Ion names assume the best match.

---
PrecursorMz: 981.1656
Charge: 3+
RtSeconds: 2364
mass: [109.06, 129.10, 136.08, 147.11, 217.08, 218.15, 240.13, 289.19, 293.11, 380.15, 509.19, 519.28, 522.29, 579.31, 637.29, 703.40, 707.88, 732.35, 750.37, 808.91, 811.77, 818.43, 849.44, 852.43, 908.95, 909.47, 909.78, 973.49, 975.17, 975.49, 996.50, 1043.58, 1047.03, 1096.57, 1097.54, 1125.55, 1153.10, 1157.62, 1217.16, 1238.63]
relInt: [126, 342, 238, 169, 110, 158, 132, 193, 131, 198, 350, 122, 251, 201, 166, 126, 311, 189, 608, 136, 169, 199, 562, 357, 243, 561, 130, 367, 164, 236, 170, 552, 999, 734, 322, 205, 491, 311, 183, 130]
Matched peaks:
| m/z | ion |
|---|---|
| 147.11 | y1 |
| 218.15 | y2 |
| 289.19 | y3 |
| 519.28 | y5 |
| 703.40 | y7 |
| 818.43 | y8 |
| 1043.58 | y10 |
| 522.29 | y10^2 |
| 1157.62 | y11 |
| 579.31 | y11^2 |
| 707.88 | y14^2 |
| 808.91 | y16^2 |
| 852.43 | y17^2 |
| 973.49 | y19^2 |
| 1047.03 | y20^2 |
| 1096.57 | y21^2 |
| 1153.10 | y22^2 |
| 1217.16 | y23^2 |
| 217.08 | b2 |
| 380.15 | b3 |
| 509.19 | b4 |
| 637.29 | b5 |
| 750.37 | b6 |
| 849.44 | b7 |
| 996.50 | b8 |
| 1125.55 | b9 |
| 1238.63 | b10 |
| 129.10 | y1-H2O |
| 732.35 | b6-H2O |
| 975.17 | precursor-H2O^3 |
| 975.49 | precursor-NH3^3 |
| 293.11 | internal YE |
| 136.08 | immonium Y |
Candidates, best first:
- TDYEKLVFEISSDGSINPKDALTEAAK (0.99)
Modified residues: none; Formula: C129H205N31O47; Precursor mass error: +4.9 ppm; Matched intensity: 85%; Backbone bonds with an ion: 19 of 26; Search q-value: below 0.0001; From protein: DNA-directed RNA polymerase subunit alpha (rpoA, F0RF18); Location: 193-219; Order taken from the database: T1-D2, S12-D13, G14-I16, P18-K19, A21-L22, T23-E24

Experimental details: Species listed for the study: Cellulophaga lytica and Pseudosulfitobacter pseudonitzschiae. The sample: material: cells from agar colonies; medium: RMAR agar (1.2% agar). Cleavage enzyme: trypsin. The measurements used Orbitrap Exploris 480 as the mass spectrometer and HCD for fragmentation.